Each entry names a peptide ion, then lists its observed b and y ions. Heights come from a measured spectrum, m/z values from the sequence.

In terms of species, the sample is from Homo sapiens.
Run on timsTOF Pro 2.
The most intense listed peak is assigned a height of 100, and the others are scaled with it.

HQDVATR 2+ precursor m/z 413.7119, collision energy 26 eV
266.1248 27 b2
276.1666 36 y2
347.2037 38 y3
381.1517 35 b3
446.2722 84 y4
561.2991 100 y5
652.3049 48 b6
689.3577 100 y6

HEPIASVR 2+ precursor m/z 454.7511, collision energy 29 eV
267.1088 32 b2
274.1874 13 y2
361.2194 17 y3
432.2565 13 y4
545.3406 6 y5
548.2827 3 b5
635.3148 17 b6
642.3933 100 y6
771.4359 13 y7

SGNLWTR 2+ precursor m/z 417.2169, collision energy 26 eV
259.1037 53 b3
276.1666 62 y2
372.1878 53 b4
462.2459 100 y3
575.3300 34 y4
689.3729 30 y5
746.3944 68 y6

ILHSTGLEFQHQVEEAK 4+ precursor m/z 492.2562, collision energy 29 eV
364.2343 32 b3
420.7141 100 y7 2+
426.2347 68 b8 2+
451.2664 61 b4
476.2351 33 y4
552.3140 51 b5
558.2776 25 y9 2+
575.3035 52 y5
609.3355 70 b6
622.7990 58 y10 2+
703.3621 71 y6
707.8517 94 y12 2+
722.4196 14 b7
840.4210 51 y7
851.4622 71 b8
968.4796 26 y8

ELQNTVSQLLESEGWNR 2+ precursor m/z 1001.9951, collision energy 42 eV
289.1619 33 y2
371.1925 45 b3
475.2412 100 y3
485.2354 86 b4
532.2626 66 y4
586.2831 48 b5
661.3052 72 y5
685.3515 16 b6
748.3373 61 y6
772.3835 17 b7
877.3799 89 y7
990.4639 59 y8
1013.5262 88 b9
1103.5480 64 y9
1231.6066 55 y10
1318.6385 17 y11
1632.7976 41 y14

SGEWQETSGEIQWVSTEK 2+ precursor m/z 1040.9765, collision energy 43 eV
274.1034 15 b3
377.2031 45 y3
460.1827 31 b4
464.2351 100 y4
563.3035 36 y5
588.2413 36 b5
717.2839 38 b6
749.3828 55 y6
818.3315 26 b7
877.4414 44 y7
905.3635 11 b8
990.5255 36 y8
1091.4276 36 b10
1119.5681 23 y9
1176.5895 25 y10
1263.6216 12 y11
1364.6692 31 y12
1493.7118 28 y13

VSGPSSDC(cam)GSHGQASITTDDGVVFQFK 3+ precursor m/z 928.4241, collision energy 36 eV
294.1812 59 y2
341.1819 11 b4
422.2398 75 y3
569.3082 56 y4
628.7516 34 b13 2+
630.2729 32 b7
664.2702 11 b14 2+
668.3766 33 y5
707.7863 74 b15 2+
790.3036 31 b8
814.8521 100 b17 2+
824.4665 33 y7
865.3759 33 b18 2+
922.8894 61 b19 2+
980.4029 47 b20 2+
1054.5204 27 y9
1107.9821 23 b23 2+
1178.5292 35 y22 2+
1222.0452 55 y23 2+
1256.6157 14 y11

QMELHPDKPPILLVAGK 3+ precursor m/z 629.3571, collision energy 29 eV
454.3024 14 y9 2+
538.7633 100 b9 2+
600.4079 33 y6
639.2919 71 b5
813.9825 59 y15 2+
907.5975 67 y9

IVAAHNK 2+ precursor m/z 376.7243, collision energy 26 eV
213.1598 13 b2
261.1557 25 y2
398.2146 100 y3
469.2518 29 y4
492.2929 15 b5
540.2889 60 y5
639.3573 46 y6

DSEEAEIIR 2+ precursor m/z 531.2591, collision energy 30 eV
203.0663 6 b2
288.2030 14 y2
332.1088 14 b3
401.2871 13 y3
461.1514 14 b4
530.3297 46 y4
532.1885 6 b5
601.3668 100 y5
661.2311 3 b6
730.4094 78 y6
774.3152 1 b7
859.4520 34 y7
887.3993 4 b8
946.4840 4 y8